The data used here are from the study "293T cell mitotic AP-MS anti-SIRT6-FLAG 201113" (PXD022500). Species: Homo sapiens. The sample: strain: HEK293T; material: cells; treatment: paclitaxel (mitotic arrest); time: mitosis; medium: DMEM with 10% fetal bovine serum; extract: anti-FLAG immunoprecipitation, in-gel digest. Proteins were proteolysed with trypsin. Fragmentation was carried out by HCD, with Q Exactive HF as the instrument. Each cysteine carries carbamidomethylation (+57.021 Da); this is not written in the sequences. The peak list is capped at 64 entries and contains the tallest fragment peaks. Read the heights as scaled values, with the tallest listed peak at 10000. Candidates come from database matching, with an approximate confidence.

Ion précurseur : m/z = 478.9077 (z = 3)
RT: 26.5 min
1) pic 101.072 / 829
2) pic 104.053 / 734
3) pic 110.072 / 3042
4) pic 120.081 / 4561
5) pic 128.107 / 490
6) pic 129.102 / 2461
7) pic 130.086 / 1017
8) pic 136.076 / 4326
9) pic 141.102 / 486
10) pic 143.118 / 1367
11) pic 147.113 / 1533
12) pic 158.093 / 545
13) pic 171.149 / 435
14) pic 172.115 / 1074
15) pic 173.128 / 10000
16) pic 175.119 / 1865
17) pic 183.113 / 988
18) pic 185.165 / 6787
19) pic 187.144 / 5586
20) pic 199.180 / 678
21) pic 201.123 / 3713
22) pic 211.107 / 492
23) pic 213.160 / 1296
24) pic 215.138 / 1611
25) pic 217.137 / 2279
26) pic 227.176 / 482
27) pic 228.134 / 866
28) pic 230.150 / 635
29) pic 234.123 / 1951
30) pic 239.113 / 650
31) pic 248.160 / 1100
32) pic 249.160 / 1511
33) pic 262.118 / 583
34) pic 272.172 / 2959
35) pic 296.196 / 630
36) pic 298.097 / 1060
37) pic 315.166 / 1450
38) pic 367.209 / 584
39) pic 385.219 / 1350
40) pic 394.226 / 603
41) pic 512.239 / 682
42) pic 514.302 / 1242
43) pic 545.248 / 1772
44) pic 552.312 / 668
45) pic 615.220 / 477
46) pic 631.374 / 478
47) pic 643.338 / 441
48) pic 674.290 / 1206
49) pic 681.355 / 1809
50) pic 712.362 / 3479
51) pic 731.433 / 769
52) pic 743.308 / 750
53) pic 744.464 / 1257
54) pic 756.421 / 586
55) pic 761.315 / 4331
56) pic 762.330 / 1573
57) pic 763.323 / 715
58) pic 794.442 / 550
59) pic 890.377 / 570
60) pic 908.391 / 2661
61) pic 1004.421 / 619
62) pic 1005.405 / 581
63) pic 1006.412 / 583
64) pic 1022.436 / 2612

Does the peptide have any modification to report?
No, none.

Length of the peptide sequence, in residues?
Peptide length = 12 residues.

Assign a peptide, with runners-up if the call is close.
- VLSLNFSECHTK: 99%

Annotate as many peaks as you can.
110.072 (imm H) | 120.081 (imm F) | 129.102 (y1-H2O) | 130.086 (y1-NH3) | 147.113 (y1) | 185.165 (a2) | 213.160 (b2) | 230.150 (y2-H2O) | 248.160 (y2) | 315.166 (internal-SLN) | 367.209 (y3-H2O) | 385.219 (y3) | 545.248 (y4) | 674.290 (y5) | 743.308 (y6-H2O) | 890.377 (y7-H2O) | 908.391 (y7) | 1004.421 (y8-H2O) | 1005.405 (y8-NH3) | 1006.412 (y8-NH3+i) | 1022.436 (y8)